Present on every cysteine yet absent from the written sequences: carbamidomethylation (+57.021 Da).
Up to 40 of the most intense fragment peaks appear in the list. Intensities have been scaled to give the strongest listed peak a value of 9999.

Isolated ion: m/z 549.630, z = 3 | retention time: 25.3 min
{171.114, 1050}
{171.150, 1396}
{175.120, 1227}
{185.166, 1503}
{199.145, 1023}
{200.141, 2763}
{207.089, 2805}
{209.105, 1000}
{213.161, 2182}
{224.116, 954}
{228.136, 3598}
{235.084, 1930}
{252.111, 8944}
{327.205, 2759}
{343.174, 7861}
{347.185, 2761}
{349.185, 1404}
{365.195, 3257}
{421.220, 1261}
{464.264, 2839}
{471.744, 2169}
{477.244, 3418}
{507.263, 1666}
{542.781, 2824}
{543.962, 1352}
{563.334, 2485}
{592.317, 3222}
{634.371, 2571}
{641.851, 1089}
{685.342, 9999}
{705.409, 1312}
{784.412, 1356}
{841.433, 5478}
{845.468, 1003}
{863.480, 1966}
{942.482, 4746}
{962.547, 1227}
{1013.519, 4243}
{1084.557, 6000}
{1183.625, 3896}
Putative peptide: HNLVVAATGVHAQSSR - confident, 99%
Chemical formula: C69H115N25O22
Calculated mass: 1645.8649 Da
Intensity explained: 98%
Bonds covered: 12 of 15
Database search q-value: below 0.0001
Taxon: Trichoplusia ni
Labelled peaks: 175.120 (y1) | 349.185 (y3) | 477.244 (y4) | 685.342 (y6) | 343.174 (y6^2+) | 784.412 (y7) | 841.433 (y8) | 421.220 (y8^2+) | 942.482 (y9) | 471.744 (y9^2+) | 1013.519 (y10) | 507.263 (y10^2+) | 1084.557 (y11) | 542.781 (y11^2+) | 1183.625 (y12) | 592.317 (y12^2+) | 641.851 (y13^2+) | 252.111 (b2) | 365.195 (b3) | 464.264 (b4) | 563.334 (b5) | 634.371 (b6) | 705.409 (b7) | 863.480 (b9) | 962.547 (b10) | 235.084 (b2-17) | 347.185 (b3-18) | 845.468 (b9-18) | 224.116 (a2) | 543.962 (precursor-17^3+) | 171.114 (int VA) | 171.150 (int VV-28) | 185.166 (int LV-28) | 199.145 (int VV) | 200.141 (int NL-28) | 209.105 (int HA) | 213.161 (int LV) | 228.136 (int NL) | 327.205 (int NLV)

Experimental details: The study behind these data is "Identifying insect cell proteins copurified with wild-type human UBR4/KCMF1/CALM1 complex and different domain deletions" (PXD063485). Sample species: Trichoplusia ni. Recorded for this sample: strain: High Five cells; material: purified recombinant human UBR4/KCMF1/CALM1 complex with copurified insect proteins; extract: HisTrap affinity and size-exclusion purification. Protein digestion was performed with trypsin. Spectra were recorded on Orbitrap Exploris 480 using HCD fragmentation.